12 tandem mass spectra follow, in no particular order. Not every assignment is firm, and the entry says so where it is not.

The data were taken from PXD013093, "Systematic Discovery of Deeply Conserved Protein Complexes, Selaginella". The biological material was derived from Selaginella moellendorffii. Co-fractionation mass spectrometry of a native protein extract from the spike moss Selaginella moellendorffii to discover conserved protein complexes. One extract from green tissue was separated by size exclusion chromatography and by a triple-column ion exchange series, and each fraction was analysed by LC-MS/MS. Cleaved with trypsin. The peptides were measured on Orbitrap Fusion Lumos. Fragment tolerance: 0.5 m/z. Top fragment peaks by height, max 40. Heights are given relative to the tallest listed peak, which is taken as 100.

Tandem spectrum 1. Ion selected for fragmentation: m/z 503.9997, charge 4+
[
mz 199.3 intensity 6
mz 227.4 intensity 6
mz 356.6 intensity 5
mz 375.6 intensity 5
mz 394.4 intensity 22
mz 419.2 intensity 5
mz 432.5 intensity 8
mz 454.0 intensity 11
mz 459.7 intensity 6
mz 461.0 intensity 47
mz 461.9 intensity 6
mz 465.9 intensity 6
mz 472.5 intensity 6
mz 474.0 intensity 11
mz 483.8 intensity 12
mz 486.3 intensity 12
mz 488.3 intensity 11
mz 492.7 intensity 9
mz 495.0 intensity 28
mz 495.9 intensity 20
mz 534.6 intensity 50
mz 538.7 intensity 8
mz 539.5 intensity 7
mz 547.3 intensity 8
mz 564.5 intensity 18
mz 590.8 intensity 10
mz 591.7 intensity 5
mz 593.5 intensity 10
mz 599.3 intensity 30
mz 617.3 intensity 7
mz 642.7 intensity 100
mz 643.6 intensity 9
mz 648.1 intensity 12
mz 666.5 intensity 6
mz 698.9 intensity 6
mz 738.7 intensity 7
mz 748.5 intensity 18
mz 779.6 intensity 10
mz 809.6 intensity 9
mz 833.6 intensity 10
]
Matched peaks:
- 461.0: y8^2
- 534.6: y9^2 +M(ox)
- 590.8: y10^2 +L
- 394.4: y10^3
- 648.1: y11^2 +N
- 599.3: y15^3
- 833.6: b7
- 474.0: b8^2 +L
- 547.3: b9^2 +M(ox)
Putative IDs:
#1 AFSHYLNLM(ox)GIAETHHR (0.90)
Neutral mass: 2011.970 Da | Residues whose order the peaks leave open: A1-F2, S3-L6, G10-R17

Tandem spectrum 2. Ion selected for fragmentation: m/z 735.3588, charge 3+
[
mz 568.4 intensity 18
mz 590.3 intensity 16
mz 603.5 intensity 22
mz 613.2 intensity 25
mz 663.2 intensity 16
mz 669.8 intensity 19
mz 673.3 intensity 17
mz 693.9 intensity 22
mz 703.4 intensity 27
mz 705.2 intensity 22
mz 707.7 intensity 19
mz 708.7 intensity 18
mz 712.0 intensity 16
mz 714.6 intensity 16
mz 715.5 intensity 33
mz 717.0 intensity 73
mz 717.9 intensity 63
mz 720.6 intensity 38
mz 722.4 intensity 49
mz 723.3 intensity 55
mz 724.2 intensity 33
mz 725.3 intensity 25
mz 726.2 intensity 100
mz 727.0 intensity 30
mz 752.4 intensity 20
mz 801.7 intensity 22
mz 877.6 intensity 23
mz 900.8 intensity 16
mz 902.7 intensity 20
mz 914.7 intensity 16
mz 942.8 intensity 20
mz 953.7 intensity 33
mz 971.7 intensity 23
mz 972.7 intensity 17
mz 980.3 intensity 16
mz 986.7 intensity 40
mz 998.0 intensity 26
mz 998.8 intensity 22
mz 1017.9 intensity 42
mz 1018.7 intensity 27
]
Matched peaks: none made
Putative IDs: no reliable match
Neutral mass: 2203.055 Da

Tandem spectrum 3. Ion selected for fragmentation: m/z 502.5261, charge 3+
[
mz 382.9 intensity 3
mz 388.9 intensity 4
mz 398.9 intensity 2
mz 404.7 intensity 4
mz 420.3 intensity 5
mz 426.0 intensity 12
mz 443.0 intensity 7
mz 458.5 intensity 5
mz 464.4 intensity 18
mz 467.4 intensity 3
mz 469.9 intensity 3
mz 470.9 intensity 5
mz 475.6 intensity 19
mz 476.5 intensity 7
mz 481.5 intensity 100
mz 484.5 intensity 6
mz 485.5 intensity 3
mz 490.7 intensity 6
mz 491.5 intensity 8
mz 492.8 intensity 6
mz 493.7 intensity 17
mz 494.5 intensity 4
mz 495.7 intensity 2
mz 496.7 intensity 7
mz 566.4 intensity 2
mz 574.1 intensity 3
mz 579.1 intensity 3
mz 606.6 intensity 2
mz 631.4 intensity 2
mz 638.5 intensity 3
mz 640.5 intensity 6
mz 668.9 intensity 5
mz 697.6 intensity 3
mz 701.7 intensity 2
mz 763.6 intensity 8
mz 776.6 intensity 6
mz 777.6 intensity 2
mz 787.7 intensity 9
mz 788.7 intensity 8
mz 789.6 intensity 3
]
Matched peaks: none made
Putative IDs: not identified
Neutral mass: 1504.556 Da

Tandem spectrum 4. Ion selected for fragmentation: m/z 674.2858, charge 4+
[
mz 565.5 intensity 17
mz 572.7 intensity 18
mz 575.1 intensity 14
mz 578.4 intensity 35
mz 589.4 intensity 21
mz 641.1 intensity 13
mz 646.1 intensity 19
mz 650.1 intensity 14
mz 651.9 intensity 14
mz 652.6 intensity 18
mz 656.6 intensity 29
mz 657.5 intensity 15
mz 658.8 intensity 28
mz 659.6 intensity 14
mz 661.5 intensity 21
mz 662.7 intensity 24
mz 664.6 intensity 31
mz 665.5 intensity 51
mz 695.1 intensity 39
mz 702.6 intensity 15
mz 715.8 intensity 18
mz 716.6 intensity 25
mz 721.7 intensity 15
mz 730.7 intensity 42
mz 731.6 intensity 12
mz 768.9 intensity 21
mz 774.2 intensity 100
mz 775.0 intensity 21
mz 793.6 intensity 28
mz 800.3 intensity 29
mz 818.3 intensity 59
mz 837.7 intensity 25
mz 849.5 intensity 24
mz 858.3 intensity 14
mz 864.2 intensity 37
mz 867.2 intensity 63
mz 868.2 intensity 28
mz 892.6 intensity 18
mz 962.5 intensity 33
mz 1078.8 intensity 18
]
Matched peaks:
- 695.1: y12^2
- 774.2: y14^2 +SA
- 867.2: y15^2 +W
- 578.4: y15^3
- 768.9: y20^3
- 962.5: b8
- 730.7: y13^2 or y19^3
Putative IDs:
#1 NEM(ox)DDDLLWSASDDLGHGFHTM(ox)R (0.75)
Neutral mass: 2693.114 Da

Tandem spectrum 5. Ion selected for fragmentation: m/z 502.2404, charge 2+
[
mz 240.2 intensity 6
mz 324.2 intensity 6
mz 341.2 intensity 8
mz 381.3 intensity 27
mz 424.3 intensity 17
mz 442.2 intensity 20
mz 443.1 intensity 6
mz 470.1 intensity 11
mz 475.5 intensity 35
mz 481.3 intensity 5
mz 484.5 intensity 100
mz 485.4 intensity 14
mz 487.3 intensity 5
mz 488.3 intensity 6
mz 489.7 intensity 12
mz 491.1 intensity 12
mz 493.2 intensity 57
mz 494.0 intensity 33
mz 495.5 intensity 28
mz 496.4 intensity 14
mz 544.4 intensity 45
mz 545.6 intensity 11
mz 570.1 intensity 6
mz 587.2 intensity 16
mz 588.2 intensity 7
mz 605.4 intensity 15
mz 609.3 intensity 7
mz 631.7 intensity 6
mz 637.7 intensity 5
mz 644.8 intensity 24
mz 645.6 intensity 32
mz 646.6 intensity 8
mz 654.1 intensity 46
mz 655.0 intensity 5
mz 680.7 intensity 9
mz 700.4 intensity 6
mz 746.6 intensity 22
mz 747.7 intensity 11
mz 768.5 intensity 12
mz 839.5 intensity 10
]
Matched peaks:
- 381.3: y3 +YAK
- 544.4: y4 +Y
- 645.6: y5 +T
- 746.6: y6 +T
- 240.2: b2-H2O
- 341.2: b3-H2O
- 442.2: b4-H2O
- 605.4: b5-H2O
- 768.5: b6-H2O
- 839.5: b7-H2O
- 493.2: p-H2O^2
- 443.1: b4-H2O M+1
- 545.6: y4 M+1
- 646.6: y5 M+1
- 747.7: y6 M+1
Putative IDs:
#1 EQTTYYAK (0.90)
Neutral mass: 1002.466 Da | Residues whose order the peaks leave open: E1-Q2, Y6-K8

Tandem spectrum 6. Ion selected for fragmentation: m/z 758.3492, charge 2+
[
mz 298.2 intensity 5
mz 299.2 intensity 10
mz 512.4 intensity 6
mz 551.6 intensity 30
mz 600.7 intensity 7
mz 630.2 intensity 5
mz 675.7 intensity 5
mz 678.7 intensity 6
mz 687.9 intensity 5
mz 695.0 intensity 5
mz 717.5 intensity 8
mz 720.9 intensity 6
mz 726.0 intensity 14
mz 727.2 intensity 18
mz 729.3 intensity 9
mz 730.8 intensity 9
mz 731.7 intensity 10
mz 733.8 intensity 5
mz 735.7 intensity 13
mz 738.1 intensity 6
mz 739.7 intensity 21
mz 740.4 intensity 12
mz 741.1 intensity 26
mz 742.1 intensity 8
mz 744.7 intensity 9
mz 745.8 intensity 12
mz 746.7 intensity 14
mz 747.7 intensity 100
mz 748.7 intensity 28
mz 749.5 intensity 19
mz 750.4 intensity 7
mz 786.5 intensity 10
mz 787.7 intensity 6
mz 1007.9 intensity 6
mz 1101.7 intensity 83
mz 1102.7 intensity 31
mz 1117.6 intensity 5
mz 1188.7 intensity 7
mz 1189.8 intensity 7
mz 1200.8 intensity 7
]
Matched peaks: none made
Putative IDs: no reliable match
Neutral mass: 1514.684 Da

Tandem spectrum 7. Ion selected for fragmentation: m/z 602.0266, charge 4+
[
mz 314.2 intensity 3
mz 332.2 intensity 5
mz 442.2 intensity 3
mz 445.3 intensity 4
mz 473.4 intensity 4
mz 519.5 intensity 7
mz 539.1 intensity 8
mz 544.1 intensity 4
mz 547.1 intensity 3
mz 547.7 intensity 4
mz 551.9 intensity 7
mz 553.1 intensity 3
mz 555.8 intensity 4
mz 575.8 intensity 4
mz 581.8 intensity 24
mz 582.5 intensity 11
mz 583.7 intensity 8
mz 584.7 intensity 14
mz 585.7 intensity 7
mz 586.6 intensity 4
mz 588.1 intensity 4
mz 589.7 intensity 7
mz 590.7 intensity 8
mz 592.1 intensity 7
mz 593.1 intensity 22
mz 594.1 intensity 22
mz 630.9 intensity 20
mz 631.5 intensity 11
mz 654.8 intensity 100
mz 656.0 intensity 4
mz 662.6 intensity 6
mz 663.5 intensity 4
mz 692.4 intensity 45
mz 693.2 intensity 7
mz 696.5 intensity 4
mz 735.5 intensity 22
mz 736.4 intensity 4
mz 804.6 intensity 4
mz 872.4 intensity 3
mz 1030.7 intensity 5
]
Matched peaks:
- 662.6: y11^2
- 630.9: y16^3
- 692.4: y18^3 +IA
- 735.5: y19^3 +E
- 332.2: b3 +DSE
- 445.3: b4 +I
- 590.7: b11^2
- 654.8: b12-H2O^2 or y17^3
Putative IDs:
#1 DSEIAM(ox)GAYQPFHTSHHHAPR (0.70)
Neutral mass: 2404.077 Da

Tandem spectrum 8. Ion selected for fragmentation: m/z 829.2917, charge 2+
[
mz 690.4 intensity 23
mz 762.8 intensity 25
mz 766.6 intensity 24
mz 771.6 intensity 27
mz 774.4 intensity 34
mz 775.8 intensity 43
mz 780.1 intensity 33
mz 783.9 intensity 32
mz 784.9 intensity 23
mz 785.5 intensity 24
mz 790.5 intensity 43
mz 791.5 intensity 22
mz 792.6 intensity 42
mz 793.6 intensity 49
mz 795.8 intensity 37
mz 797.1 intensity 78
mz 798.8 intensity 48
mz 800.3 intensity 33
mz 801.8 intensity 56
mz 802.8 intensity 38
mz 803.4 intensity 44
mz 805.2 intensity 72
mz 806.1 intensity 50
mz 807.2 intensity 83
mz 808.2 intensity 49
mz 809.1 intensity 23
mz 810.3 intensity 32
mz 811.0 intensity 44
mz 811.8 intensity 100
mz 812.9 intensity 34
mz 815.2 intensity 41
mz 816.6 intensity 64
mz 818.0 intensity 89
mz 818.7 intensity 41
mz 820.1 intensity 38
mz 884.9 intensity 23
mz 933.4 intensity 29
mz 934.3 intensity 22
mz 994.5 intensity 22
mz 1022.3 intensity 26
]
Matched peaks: none made
Putative IDs: not identified
Neutral mass: 1656.569 Da

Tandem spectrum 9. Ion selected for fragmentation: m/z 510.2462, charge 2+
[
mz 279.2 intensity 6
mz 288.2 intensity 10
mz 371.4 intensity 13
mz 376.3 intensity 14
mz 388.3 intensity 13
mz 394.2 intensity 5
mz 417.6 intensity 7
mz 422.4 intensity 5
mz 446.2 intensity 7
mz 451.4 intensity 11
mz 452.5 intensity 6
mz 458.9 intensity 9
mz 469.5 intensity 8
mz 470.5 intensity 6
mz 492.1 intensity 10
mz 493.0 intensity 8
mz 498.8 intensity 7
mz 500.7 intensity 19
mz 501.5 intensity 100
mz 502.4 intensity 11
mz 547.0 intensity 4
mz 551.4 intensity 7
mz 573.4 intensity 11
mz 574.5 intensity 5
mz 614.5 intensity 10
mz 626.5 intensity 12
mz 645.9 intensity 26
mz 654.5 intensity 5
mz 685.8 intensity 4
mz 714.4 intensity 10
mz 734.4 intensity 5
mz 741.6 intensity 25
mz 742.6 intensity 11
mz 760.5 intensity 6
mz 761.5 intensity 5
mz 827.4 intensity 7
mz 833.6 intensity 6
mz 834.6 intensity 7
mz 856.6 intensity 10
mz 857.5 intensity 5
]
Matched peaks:
- 422.4: y3 +FKK
- 626.5: y5 +GF
- 741.6: y6 +D
- 371.4: y6^2
- 856.6: y7 +D
- 279.2: b2 +YD
- 394.2: b3 +D
- 451.4: b4 +G
- 376.3: b3-H2O
- 501.5: p-H2O^2
- 742.6: y6 M+1
- 857.5: y7 M+1
Putative IDs:
#1 YDDGFFKK (0.70)
Neutral mass: 1018.478 Da

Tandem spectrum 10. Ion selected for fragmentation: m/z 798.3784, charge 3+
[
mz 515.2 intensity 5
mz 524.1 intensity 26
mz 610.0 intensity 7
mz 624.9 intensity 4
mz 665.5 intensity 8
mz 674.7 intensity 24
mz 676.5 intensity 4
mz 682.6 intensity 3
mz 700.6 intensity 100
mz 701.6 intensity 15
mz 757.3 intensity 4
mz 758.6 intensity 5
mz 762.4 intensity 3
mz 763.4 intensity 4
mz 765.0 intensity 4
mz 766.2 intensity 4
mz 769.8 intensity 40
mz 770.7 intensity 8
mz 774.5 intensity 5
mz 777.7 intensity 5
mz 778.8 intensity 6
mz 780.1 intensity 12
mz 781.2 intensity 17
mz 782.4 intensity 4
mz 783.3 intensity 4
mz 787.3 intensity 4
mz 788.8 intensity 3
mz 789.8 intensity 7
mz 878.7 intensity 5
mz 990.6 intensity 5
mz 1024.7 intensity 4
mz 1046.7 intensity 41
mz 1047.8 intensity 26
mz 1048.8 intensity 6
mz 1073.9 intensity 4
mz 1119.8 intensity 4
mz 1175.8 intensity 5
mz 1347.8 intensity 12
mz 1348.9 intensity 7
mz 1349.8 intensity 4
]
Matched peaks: none made
Putative IDs: unknown
Neutral mass: 2392.113 Da

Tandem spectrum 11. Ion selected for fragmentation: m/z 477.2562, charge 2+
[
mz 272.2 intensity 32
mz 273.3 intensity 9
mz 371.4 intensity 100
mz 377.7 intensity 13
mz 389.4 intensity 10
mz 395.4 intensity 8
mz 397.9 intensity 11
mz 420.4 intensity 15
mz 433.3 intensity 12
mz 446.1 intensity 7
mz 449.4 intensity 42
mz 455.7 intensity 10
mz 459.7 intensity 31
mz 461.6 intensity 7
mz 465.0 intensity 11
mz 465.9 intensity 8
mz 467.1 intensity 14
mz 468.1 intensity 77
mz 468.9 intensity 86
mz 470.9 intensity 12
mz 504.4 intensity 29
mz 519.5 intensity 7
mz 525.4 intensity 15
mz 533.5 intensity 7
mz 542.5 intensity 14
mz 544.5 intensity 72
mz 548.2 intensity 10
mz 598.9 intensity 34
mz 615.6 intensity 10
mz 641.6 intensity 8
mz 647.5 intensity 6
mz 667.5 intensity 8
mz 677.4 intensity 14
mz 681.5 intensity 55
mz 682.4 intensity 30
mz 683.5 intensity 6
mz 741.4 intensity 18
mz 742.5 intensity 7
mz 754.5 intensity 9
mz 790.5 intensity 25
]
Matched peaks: none made
Putative IDs: no confident match
Neutral mass: 952.498 Da

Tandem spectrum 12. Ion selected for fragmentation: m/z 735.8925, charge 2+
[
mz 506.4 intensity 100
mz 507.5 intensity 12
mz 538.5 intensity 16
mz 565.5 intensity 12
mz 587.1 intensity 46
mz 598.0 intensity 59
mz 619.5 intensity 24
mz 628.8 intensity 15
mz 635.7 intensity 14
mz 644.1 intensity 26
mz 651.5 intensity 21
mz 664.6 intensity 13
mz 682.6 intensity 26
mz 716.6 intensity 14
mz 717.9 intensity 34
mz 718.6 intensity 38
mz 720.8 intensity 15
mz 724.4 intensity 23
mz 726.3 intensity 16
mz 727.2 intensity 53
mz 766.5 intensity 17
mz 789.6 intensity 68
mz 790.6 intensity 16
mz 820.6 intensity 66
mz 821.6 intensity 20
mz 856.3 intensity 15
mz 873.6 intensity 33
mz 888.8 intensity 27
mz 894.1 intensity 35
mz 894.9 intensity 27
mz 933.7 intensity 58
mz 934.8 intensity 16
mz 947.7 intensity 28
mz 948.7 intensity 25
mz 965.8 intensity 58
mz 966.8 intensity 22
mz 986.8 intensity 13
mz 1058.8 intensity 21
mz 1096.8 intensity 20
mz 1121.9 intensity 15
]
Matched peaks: none made
Putative IDs: unknown
Neutral mass: 1469.770 Da